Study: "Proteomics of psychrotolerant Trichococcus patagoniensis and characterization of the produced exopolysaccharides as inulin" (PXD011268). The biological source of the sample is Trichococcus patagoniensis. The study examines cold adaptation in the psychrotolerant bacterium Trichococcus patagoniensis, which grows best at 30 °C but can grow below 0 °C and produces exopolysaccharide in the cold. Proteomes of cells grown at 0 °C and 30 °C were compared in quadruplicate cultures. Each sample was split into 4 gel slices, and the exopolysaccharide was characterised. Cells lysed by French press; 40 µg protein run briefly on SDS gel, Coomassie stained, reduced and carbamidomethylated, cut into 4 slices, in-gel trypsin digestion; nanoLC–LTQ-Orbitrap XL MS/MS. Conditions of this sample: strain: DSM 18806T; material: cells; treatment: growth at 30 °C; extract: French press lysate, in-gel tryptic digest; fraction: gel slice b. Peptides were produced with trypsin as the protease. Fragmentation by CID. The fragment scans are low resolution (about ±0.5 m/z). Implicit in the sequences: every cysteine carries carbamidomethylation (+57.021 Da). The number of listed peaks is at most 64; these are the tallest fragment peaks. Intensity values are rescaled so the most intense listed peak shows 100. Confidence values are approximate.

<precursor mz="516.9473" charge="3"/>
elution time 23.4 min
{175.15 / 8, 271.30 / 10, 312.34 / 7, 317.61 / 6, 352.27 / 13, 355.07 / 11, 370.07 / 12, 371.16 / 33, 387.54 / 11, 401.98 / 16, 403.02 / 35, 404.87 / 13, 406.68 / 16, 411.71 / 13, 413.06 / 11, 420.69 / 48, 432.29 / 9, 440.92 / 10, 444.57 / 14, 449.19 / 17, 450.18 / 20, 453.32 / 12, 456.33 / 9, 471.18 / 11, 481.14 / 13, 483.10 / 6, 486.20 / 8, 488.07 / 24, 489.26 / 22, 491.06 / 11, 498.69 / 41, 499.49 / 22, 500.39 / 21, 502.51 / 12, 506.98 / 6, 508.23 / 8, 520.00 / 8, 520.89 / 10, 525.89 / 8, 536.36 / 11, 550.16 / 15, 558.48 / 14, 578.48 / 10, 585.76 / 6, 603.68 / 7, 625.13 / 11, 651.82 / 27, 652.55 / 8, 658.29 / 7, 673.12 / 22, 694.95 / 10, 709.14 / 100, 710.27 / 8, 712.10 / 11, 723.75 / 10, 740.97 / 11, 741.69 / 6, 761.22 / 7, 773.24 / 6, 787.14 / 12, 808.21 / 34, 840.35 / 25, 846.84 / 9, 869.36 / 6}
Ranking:
  SKQQIGVVGMAVM[+15.9949]GK (strong, 95%)
Theoretical neutral mass: 1547.8164 Da
Precursor error: +2.4 ppm
Matched intensity: 40%
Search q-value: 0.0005
Observed mass: 1547.820 Da
Stretches of unproven order: S1-Q3, Q4-I5, G6-V7, M10-A11, V12-M13, G14-K15
Assigned peaks: 450.18 = y4, 709.14 = y7, 355.07 = y7^2+, 808.21 = y8, 404.87 = y8^2+, 483.10 = y10^2+, 603.68 = y12^2+, 371.16 = b7^2+, 840.35 = b8, 420.69 = b8^2+, 449.19 = b9^2+, 550.16 = b11^2+, 673.12 = b13^2+, 658.29 = y13-H2O^2+, 625.13 = b6-NH3, 411.71 = b8-H2O^2+, 710.27 = y7 M+1